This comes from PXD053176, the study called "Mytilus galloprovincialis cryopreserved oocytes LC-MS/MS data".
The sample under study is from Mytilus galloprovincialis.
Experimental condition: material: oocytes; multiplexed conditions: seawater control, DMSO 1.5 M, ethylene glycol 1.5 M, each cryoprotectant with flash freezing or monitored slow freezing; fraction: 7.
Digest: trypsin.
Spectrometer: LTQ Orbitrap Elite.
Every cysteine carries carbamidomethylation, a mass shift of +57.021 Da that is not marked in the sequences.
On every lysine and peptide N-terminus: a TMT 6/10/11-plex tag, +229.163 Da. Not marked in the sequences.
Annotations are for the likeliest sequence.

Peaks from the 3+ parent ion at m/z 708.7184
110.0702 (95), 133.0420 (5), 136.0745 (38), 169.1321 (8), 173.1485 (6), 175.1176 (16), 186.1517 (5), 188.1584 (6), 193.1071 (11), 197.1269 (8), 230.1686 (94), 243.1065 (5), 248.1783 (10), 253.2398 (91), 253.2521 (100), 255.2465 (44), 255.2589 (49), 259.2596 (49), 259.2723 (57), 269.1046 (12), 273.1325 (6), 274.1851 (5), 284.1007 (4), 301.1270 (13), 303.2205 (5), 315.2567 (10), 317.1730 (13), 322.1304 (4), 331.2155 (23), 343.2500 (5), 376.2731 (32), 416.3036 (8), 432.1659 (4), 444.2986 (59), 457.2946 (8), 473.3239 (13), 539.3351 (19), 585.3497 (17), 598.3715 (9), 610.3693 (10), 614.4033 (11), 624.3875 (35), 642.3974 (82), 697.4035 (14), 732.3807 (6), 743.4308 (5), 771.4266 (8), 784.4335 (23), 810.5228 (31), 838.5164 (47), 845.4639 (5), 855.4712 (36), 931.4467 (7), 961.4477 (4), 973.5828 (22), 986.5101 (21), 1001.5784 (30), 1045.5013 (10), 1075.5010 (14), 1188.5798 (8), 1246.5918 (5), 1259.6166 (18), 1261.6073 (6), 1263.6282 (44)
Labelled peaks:
376.2731: y1
539.3351: y2
610.3693: y3
697.4035: y4
784.4335: y5
855.4712: y6
986.5101: y7
331.2155: b1
444.2986: b2
642.3974: b4
838.5164: b6
1001.5784: b7
624.3875: b4-H2O
303.2205: a1
416.3036: a2
614.4033: a4
810.5228: a6
973.5828: a7
432.1659: internal YHM
110.0702: imm(H)
136.0745: imm(Y)
230.1686: tag ion
Proposed sequence: TLPTPVYHMASSAYK
P(correct): 0.99
Calculated monoisotopic mass: 2123.1491 Da | Backbone bonds with an ion: 12 of 14 | Precursor neutral mass: 2123.133 Da | Residues the ladder does not order: P3-T4, P5-V6
Looks chimeric with: LNQWCNVVR/2 at m/z 709.38, with y1 175.1176, y2 274.1851, b2 457.2946, b3 585.3497, b4 771.4266, b6 1045.5013, y8 1075.5010